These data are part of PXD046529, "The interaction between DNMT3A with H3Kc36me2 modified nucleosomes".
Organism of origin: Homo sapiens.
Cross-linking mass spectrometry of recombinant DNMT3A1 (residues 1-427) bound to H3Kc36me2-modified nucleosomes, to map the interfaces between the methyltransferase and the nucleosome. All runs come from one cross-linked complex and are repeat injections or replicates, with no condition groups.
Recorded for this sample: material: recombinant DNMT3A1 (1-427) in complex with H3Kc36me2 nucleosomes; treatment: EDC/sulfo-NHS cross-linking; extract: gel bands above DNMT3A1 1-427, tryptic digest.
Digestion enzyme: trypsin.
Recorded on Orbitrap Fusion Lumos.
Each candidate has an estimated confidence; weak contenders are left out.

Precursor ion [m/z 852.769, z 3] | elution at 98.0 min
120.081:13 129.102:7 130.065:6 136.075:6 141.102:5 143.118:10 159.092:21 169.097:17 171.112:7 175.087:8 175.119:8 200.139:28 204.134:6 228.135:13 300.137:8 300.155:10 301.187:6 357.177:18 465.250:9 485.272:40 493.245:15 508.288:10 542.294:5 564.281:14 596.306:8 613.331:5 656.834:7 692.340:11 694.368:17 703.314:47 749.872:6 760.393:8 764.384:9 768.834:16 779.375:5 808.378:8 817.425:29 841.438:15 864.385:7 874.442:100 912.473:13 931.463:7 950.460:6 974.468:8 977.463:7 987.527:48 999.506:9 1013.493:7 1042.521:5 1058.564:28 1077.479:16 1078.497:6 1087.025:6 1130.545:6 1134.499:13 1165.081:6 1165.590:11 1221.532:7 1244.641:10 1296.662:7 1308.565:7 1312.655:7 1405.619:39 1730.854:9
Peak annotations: 301.187 y3+ +GPK | 485.272 y5+ +PS | 613.331 y6+ +Q | 760.393 y7+ +F | 817.425 y8+ +G | 874.442 y9+ +G | 987.527 y10+ +L | 1058.564 y11+ +A | 1244.641 y12+ +W | 1730.854 y16+ | 1165.081 y21++ | 228.135 b2+ +[Carbamidomethyl]-AV | 357.177 b3+ +E | 1312.655 b11+ | 656.834 b11++ | 749.872 b12++ +W | 129.102 y1-H2O+ | 596.306 y6-NH3+ | 1042.521 y19-NH3++ | 200.139 a2+ | 143.118 int. LG-CO | 171.112 int. LG | 120.081 immonium F | 159.092 immonium W | 1165.590 y21++ isotope
Putative peptide: [Carbamidomethyl]-AVEVQNKPM[Oxidation]IEWALGGFQPSGPK
Est. probability: 55%
Could also be: n/a